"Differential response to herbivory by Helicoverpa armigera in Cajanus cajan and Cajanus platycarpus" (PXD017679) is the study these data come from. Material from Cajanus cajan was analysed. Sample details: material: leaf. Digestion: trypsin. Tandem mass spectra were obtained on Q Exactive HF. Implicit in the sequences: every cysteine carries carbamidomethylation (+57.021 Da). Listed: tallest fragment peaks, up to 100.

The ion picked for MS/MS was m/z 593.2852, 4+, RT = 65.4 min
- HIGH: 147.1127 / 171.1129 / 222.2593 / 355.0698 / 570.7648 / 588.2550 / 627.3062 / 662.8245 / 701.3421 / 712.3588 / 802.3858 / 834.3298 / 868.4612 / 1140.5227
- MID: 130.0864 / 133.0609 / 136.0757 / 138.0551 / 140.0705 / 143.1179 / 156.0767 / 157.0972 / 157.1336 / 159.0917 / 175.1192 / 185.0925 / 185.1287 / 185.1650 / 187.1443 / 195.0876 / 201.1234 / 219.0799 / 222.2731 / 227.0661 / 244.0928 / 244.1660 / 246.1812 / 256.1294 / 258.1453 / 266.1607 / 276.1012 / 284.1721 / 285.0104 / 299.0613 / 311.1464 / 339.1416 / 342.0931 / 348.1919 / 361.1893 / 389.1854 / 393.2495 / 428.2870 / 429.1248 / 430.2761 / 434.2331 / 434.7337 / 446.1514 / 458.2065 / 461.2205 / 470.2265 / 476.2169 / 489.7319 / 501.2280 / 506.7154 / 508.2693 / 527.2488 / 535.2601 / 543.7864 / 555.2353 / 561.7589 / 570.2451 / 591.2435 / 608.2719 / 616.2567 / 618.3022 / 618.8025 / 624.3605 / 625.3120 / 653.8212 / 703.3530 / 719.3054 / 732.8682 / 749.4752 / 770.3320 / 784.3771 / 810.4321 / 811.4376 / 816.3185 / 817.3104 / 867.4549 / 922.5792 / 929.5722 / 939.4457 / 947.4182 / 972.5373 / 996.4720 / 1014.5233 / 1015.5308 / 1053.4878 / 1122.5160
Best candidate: AM(+15.99)GLSDQDIVALSGGHTLGSCHK
Certainty: very high
Next best: none
Bond coverage: 19 of 22
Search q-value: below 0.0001
Protein match: L-ascorbate peroxidase (KK1_022085, A0A151TN35)
Location: 141-163
Neutral mass: 2369.112 Da
Order not fixed by the main ion series: A1-M2, G19-C21
Identified fragments:
| m/z | ion |
|---|---|
| 130.09 | y1-NH3 |
| 143.12 | int GL-CO |
| 147.11 | y1 |
| 157.13 | int AL-CO |
| 171.11 | int GL |
| 185.13 | int AL |
| 195.09 | int GH |
| 201.12 | int LS |
| 219.08 | b2 |
| 244.09 | int DQ |
| 258.15 | int GLS |
| 266.16 | y2-H2O |
| 276.10 | b3 |
| 284.17 | y2 |
| 339.14 | int SGGH |
| 361.19 | a4 |
| 389.19 | b4 |
| 446.15 | int SDQD |
| 458.21 | b5-H2O |
| 461.22 | y8-H2O^2 |
| 470.23 | y8^2 |
| 476.22 | b5 |
| 489.73 | y9-H2O^2 |
| 527.25 | y10^2 |
| 561.76 | y11-H2O^2 |
| 570.25 | y5-H2O |
| 570.76 | y11^2 |
| 588.26 | y5 |
| 591.24 | b6 |
| 618.30 | y12-H2O^2 |
| 618.80 | y12-H2O^2 13C |
| 627.31 | y12^2 |
| 653.82 | y13-H2O^2 |
| 662.82 | y13^2 |
| 701.34 | y6 |
| 703.35 | y14-H2O^2 |
| 712.36 | y14^2 |
| 719.31 | b7 |
| 770.33 | b8-CH4SO |
| 784.38 | y7-H2O |
| 802.39 | y7 |
| 816.32 | b8-H2O |
| 817.31 | b8-NH3 |
| 834.33 | b8 |
| 939.45 | y8 |
| 947.42 | b9 |
| 996.47 | y9 |
| 1053.49 | y10 |
| 1122.52 | y11-H2O |
| 1140.52 | y11 |